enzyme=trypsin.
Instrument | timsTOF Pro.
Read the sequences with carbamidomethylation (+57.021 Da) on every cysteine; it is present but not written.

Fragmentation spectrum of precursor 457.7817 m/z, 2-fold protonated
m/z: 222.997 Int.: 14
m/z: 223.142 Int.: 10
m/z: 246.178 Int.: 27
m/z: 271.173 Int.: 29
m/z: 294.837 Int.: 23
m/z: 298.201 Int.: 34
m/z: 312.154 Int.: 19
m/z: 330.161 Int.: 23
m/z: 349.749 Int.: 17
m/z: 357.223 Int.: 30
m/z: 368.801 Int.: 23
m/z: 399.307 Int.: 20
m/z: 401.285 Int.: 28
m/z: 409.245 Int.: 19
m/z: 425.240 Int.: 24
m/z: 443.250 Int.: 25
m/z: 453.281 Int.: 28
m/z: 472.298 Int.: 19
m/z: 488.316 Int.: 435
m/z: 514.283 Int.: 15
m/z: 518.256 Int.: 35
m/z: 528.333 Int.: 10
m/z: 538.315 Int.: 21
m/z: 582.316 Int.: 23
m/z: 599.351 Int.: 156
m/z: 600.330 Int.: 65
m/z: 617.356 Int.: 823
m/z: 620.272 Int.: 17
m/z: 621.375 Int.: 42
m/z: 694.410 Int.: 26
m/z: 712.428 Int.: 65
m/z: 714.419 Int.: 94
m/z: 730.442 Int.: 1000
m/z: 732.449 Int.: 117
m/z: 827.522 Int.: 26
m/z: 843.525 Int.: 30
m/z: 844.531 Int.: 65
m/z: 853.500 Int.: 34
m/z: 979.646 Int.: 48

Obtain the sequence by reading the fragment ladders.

For the precursor at m/z 457.7817 in charge state 2+, the neutral mass is 913.549 Da.

For the y series, read from the C-terminus and start from water plus a proton (19.018):
y 401.285: +382.267 = a gap, not read here
y 488.316: +87.031 = S
y 617.356: +129.040 = E
y 730.442: +113.086 = L/I
y 843.525: +113.083 = L/I
Gap between the last y ion and the whole peptide (MH+): 71.03 = A

So far the sequence reads ALLES(382.267 Da), with masses in place of the unread parts. Mass does not tell L from I, so L stands for either.

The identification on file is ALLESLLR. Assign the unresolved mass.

382.267: LLR, 382.269 by calculation
The peptide's calculated mass is 913.560 Da.

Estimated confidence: 0.99
Peaks accounted for: y3 at 401.285, y4 at 488.316, y5 at 617.356, y6 at 730.442, y7 at 843.525, b5 at 514.283, y2-NH3 at 271.173, y5-H2O at 599.351, y5-NH3 at 600.330, y6-H2O at 712.428, b4-H2O at 409.245, internal LES-H2O at 312.154, internal LES at 330.161, internal LLES at 443.250